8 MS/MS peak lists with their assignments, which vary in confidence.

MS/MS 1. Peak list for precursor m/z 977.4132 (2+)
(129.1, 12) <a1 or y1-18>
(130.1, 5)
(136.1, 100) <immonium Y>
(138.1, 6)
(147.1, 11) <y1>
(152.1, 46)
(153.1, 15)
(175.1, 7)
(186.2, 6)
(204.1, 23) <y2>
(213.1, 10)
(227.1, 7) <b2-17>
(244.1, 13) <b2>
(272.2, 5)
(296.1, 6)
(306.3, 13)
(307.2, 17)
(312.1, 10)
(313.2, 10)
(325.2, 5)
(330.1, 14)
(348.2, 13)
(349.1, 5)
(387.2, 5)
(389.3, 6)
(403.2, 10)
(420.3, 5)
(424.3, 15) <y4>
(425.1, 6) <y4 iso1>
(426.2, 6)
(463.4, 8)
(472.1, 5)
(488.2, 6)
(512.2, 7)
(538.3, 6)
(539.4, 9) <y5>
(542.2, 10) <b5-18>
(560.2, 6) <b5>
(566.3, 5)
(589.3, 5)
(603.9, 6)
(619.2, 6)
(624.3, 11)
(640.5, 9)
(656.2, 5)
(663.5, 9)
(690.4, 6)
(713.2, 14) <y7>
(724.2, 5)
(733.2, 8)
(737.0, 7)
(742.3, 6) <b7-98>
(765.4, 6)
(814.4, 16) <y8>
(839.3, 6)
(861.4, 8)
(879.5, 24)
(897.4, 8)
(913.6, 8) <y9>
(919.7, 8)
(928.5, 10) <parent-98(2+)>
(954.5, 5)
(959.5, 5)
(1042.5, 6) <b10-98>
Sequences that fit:
1. RSSNDS[+79.9663]LNSVTSSDGYGK	0.40
2. RSS[+79.9663]NDSLNSVTSSDGYGK	0.35
3. RSSNDSLNS[+79.9663]VTSSDGYGK	0.10
4. RS[+79.9663]SNDSLNSVTSSDGYGK	0.10
Organism: Mus musculus

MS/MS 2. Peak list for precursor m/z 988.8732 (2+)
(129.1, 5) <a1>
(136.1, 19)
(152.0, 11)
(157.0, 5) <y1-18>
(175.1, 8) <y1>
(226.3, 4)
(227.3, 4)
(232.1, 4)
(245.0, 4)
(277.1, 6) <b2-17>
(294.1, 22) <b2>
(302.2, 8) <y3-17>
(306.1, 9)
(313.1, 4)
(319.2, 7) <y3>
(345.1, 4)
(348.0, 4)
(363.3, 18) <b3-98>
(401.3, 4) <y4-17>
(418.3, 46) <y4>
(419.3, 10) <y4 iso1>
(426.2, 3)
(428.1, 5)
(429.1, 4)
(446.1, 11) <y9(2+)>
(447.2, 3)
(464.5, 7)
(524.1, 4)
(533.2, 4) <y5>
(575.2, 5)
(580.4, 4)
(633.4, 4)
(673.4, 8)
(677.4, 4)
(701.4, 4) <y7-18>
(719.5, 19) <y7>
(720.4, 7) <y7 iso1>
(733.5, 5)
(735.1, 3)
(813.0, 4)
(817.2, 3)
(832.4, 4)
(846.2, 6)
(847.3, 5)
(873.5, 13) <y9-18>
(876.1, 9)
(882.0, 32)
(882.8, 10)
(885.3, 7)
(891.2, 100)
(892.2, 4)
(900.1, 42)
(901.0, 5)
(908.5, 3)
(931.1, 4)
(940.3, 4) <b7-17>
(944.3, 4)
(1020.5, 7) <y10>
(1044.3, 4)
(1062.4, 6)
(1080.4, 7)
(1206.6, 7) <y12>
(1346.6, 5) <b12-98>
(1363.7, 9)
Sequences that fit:
1. RHS[+79.9663]T[+79.9663]EGEEGDVSDVGSR	0.98
Chemical formula: C70H115N25O38P2; Mass error: +0.4 ppm; Share of listed intensity explained: 36%; Organism: Mus musculus; Residues the ladder does not order: R1-H2, S3-E5, G6-E7, G9-D10, V11-S12, G15-S16

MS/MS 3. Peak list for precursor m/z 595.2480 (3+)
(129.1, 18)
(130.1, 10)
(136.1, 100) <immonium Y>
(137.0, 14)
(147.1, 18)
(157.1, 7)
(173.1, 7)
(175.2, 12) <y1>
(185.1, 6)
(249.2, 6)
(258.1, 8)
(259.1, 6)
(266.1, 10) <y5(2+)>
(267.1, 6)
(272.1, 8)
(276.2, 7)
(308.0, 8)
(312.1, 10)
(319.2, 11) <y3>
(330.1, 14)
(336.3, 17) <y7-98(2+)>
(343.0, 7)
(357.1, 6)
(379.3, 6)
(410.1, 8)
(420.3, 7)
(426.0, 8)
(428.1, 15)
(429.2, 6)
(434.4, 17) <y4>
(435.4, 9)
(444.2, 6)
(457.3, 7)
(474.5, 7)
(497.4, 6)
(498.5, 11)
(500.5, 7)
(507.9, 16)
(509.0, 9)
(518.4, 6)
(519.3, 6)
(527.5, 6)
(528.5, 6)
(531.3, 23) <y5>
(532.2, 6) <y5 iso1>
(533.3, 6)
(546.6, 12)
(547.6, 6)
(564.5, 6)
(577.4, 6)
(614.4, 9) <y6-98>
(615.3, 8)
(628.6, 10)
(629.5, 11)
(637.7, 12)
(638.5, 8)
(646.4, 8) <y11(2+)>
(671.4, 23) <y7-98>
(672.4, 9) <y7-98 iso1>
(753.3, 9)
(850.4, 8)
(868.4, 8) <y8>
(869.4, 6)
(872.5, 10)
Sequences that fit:
1. YKNSLET[+79.9663]VGT[+79.9663]PDSGR	0.55
2. YKNS[+79.9663]LETVGT[+79.9663]PDSGR	0.40
Organism: Mus musculus

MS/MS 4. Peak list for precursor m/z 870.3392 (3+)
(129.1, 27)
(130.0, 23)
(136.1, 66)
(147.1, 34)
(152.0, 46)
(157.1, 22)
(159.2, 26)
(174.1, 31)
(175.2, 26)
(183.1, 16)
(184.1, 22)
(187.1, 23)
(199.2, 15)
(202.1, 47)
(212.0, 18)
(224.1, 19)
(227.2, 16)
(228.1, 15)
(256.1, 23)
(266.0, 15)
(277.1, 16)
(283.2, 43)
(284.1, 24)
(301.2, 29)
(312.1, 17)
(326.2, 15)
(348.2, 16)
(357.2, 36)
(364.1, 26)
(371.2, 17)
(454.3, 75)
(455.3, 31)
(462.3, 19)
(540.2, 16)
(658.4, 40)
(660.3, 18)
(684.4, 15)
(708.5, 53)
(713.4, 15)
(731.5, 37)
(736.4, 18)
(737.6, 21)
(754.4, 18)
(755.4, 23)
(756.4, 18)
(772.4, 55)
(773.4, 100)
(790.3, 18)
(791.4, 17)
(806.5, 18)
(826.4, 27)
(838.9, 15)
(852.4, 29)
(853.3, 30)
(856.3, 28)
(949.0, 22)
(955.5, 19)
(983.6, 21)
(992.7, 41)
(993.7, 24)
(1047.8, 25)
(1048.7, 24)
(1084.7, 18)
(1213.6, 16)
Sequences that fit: unassigned

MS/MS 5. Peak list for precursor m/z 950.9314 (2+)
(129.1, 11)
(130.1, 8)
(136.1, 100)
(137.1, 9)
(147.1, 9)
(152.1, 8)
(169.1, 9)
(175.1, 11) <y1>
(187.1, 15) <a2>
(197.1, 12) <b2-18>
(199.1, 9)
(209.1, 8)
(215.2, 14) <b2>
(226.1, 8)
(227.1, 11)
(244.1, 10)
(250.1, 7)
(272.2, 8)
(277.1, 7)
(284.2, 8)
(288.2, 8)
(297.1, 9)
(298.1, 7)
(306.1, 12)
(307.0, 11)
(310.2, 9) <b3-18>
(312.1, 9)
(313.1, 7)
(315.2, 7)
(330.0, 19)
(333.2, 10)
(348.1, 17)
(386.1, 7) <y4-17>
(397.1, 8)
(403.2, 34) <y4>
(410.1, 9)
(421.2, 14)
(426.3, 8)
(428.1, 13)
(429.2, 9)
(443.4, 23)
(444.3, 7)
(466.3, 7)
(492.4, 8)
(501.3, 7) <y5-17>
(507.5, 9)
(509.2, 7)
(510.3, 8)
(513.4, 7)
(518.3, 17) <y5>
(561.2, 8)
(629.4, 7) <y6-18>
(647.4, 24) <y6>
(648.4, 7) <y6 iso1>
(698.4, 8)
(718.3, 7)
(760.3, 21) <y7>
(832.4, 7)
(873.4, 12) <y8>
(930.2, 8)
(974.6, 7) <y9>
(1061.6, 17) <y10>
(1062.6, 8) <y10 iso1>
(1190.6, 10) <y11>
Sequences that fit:
1. LTLTS[+79.9663]DESTLIEDGNGR	0.55
2. LTLT[+79.9663]SDESTLIEDGNGR	0.30
3. LT[+79.9663]LTSDESTLIEDGNGR	0.10
Organism: Mus musculus

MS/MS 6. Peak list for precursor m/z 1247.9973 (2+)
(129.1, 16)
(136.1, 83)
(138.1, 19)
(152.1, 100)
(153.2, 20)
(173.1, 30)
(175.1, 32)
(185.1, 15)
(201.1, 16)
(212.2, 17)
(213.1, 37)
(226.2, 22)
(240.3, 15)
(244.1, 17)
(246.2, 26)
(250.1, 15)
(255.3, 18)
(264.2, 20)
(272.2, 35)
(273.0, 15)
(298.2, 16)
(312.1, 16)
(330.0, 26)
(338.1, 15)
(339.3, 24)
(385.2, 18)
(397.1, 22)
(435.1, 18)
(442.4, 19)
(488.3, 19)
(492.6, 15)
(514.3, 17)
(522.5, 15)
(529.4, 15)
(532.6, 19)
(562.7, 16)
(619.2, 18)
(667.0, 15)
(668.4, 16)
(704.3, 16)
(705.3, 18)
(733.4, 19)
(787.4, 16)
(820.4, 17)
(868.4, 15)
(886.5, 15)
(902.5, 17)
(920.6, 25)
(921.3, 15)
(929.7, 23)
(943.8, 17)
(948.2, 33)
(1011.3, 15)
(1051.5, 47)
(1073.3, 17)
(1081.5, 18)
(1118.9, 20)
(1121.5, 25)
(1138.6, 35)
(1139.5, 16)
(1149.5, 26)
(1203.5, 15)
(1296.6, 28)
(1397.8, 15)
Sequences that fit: not identified

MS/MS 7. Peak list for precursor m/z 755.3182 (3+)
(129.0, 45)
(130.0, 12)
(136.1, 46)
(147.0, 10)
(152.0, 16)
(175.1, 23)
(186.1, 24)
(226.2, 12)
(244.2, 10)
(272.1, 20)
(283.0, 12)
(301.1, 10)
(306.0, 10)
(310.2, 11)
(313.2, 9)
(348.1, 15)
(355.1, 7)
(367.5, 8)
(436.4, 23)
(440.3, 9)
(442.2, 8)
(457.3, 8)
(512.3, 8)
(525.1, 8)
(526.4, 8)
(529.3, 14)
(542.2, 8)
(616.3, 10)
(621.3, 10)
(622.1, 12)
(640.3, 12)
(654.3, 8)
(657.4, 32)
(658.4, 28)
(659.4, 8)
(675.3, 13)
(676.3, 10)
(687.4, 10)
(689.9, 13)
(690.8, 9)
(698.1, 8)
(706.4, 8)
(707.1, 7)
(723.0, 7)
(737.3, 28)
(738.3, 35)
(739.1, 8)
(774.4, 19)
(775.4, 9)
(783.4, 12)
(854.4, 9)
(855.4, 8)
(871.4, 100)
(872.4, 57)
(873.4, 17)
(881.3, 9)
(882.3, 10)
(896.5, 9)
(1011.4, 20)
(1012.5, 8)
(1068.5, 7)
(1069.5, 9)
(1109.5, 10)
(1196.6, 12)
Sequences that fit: unknown

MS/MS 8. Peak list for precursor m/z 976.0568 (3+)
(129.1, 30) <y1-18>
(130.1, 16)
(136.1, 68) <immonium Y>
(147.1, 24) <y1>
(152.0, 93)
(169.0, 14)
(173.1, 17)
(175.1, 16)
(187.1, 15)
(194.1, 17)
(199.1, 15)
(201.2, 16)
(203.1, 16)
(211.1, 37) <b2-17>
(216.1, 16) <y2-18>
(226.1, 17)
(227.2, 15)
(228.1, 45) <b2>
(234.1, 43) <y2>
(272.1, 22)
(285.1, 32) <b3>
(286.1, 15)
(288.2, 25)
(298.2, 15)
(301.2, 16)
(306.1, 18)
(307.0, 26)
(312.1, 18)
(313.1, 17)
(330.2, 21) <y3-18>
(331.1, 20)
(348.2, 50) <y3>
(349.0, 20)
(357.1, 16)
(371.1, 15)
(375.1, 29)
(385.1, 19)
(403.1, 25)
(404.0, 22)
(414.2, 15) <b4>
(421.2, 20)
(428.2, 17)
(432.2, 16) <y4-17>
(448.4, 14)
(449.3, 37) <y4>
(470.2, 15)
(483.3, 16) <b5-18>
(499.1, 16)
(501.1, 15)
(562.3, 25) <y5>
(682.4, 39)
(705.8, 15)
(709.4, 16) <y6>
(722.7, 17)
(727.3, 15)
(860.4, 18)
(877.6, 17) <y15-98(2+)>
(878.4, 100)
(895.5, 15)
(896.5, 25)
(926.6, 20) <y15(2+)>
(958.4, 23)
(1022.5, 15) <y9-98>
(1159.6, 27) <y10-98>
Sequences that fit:
1. VQGESDGDISSDNDSYHS[+79.9663]DEFLTNSK	0.85
2. VQGESDGDISSDNDS[+79.9663]YHSDEFLTNSK	0.10
Chemical formula: C116H173N32O55P; Mass error: +0.8 ppm; Share of listed intensity explained: 37%; Organism: Mus musculus; Residues the ladder does not order: V1-Q2, S5-S11, D12-E20

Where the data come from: Source organism: Mus musculus. For these measurements the instrument was Orbitrap Fusion Lumos. The fragment scans are low resolution (about ±0.5 m/z).